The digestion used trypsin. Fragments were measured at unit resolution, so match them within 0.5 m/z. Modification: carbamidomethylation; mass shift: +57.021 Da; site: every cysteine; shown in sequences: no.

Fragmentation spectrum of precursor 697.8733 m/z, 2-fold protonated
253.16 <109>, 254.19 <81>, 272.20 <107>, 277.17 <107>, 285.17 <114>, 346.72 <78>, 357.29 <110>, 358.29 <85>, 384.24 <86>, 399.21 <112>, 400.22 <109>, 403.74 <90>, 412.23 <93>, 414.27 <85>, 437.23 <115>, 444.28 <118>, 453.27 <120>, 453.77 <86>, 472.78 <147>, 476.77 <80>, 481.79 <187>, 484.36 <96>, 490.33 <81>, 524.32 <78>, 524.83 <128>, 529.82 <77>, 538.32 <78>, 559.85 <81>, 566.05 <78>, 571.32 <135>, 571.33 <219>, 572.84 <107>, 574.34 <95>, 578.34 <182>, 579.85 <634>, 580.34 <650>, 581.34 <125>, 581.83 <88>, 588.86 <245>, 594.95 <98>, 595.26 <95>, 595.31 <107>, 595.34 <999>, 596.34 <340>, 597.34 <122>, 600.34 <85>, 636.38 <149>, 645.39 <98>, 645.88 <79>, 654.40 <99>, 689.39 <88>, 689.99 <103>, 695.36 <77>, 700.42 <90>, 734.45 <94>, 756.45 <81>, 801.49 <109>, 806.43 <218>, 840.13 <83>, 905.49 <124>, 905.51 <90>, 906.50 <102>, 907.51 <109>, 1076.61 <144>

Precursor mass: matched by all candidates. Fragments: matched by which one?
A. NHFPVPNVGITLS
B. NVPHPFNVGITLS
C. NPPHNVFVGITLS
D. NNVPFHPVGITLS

NHFPVPNVGITLS, choice A. Matched b and y ion counts: 12 for A, 10 for B, 10 for C and 10 for D.

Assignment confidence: 99%
Peak assignments: 346.72: b6++, 399.21: b3, 490.33: y5, 538.32: b10++, 571.33: y6-H2O, 578.34: b5-NH3, 579.85: b11-H2O++, 595.34: b5, 596.34: b5 isotope, 806.43: b7, 905.49: b8